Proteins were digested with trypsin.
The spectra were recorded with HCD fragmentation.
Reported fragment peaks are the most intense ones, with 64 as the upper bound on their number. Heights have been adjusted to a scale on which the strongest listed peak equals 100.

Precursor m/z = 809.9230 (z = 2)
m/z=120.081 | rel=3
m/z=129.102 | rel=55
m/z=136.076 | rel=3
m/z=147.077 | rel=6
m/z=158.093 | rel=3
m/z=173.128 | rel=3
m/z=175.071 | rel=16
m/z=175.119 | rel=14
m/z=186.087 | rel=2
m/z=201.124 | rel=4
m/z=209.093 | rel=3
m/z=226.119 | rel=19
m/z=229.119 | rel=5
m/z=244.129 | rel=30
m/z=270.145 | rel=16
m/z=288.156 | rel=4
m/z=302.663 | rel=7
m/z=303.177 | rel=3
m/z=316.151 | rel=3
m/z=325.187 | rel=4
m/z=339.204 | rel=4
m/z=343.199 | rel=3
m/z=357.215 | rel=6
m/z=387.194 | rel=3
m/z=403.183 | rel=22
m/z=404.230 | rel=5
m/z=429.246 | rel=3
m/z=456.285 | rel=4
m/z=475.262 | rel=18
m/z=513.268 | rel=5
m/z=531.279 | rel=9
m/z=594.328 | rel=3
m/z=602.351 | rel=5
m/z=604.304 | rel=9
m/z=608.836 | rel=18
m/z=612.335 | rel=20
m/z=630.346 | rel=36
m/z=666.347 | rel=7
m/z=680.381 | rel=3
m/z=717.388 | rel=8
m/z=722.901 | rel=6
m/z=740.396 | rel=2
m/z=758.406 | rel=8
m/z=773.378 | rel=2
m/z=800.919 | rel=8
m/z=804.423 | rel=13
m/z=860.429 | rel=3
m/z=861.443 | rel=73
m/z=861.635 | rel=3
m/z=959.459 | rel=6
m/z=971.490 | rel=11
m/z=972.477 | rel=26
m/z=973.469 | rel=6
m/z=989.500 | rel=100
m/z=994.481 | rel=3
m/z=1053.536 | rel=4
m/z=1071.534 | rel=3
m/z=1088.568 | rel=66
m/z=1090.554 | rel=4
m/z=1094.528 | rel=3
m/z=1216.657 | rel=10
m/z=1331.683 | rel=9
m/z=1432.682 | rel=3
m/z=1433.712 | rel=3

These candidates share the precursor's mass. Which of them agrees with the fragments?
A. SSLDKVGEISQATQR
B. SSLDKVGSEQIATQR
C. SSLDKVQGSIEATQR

Which one? C, SSLDKVQGSIEATQR. b and y ions with a match: 16 for A, 16 for B and 19 for C.

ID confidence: 0.99
Peak annotations: y(1) at 175.119 | y(2) at 303.177 | y(4) at 475.262 | y(5) at 604.304 | y(6) at 717.388 | y(7) at 804.423 | y(8) at 861.443 | y(9) at 989.500 | y(10) at 1088.568 | y(11) at 1216.657 | y(11)²⁺ at 608.836 | y(12) at 1331.683 | y(12)²⁺ at 666.347 | b(2) at 175.071 | b(3) at 288.156 | b(4) at 403.183 | b(5) at 531.279 | b(6) at 630.346 | b(7) at 758.406 | y(1)-NH3 at 158.093 | y(9)-H2O at 971.490 | y(9)-NH3 at 972.477 | y(10)-NH3 at 1071.534 | b(3)-H2O at 270.145 | b(5)-H2O at 513.268 | b(6)-H2O at 612.335 | b(7)-H2O at 740.396 | a(2) at 147.077 | a(6) at 602.351 | p-H2O²⁺ at 800.919 | SL-CO internal at 173.128 | QG internal at 186.087 | SL internal at 201.124 | LD internal at 229.119 | DK internal at 244.129 | SLD internal at 316.151 | DKV internal at 343.199 | LDK internal at 357.215 | LDKV internal at 456.285